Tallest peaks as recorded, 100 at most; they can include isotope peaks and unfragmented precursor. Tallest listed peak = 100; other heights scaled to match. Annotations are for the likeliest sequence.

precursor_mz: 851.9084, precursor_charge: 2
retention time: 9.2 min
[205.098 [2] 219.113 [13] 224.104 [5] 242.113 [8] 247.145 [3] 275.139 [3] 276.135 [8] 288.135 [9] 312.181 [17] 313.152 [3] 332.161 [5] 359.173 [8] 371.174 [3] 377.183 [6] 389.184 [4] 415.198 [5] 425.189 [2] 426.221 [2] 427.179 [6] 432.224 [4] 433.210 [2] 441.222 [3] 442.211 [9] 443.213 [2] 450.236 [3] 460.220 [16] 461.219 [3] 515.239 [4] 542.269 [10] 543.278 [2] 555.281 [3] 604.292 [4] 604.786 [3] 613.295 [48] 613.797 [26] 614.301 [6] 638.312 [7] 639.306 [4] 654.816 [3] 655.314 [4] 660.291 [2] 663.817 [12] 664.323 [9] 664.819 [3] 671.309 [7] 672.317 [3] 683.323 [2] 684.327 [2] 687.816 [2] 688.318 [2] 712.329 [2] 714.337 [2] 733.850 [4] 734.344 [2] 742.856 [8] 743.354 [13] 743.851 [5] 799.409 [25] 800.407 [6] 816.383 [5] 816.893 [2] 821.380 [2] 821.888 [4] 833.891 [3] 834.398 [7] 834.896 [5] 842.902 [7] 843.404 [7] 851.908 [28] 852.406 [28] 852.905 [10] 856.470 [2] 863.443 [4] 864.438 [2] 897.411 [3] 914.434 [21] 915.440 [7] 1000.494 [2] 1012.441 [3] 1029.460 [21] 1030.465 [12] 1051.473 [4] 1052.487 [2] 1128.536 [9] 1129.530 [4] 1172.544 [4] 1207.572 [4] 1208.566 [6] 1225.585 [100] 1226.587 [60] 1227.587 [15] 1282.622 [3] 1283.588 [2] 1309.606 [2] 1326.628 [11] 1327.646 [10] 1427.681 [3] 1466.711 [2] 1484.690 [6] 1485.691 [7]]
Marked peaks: 312.181 y2+ +HR, 441.222 y3+ +E, 542.269 y4+ +T, 671.309 y5+ +E, 799.409 y6+ +K, 914.434 y7+ +D, 1029.460 y8+ +D, 515.239 y8++, 1128.536 y9+ +V, 1225.585 y10+ +P, 613.295 y10++, 1326.628 y11+ +T, 663.817 y11++, 1427.681 y12+ +T, 714.337 y12++, 1484.690 y13+ +G, 742.856 y13++, 816.383 y14++ +F, 219.113 b2+ +AF, 276.135 b3+ +G, 377.183 b4+ +T, 897.411 y7-NH3+, 1012.441 y8-NH3+, 1207.572 y10-H2O+, 1208.566 y10-NH3+, 604.292 y10-H2O++, 604.786 y10-NH3++, 1309.606 y11-NH3+, 654.816 y11-H2O++, 655.314 y11-NH3++, 733.850 y13-H2O++, 359.173 b4-H2O+, 460.220 b5-H2O+, 687.816 b13-NH3++, 842.902 p-H2O++, 851.908 p++, 205.098 int FG, 555.281 int PVDDK, 461.219 b5-H2O+ isotope, 543.278 y4+ isotope, 613.797 y10++ isotope, 614.301 y10++ 2nd isotope, 664.323 y11++ isotope, 664.819 y11++ 2nd isotope, 672.317 y5+ isotope, 688.318 b13-NH3++ isotope, 743.354 y13++ isotope, 743.851 y13++ 2nd isotope, 800.407 y6+ isotope, 843.404 p-H2O++ isotope, 852.406 p++ isotope, 852.905 p++ 2nd isotope, 915.440 y7+ isotope, 1030.465 y8+ isotope, 1129.530 y9+ isotope, 1226.587 y10+ isotope, 1227.587 y10+ 2nd isotope, 1485.691 y13+ isotope
Call: AFGTTPVDDKETEHR
Estimated probability: 99%
Mass error: +3.8 ppm; Backbone bonds with an ion: 13 of 14; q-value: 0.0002; Observed mass: 1701.802 Da

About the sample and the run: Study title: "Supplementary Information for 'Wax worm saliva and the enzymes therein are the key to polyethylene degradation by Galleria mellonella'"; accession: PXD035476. The sample material stems from Galleria mellonella. Experimental condition: material: saliva; time: larva; medium: beeswax. Protein digestion was performed with trypsin. The data come from Q Exactive HF.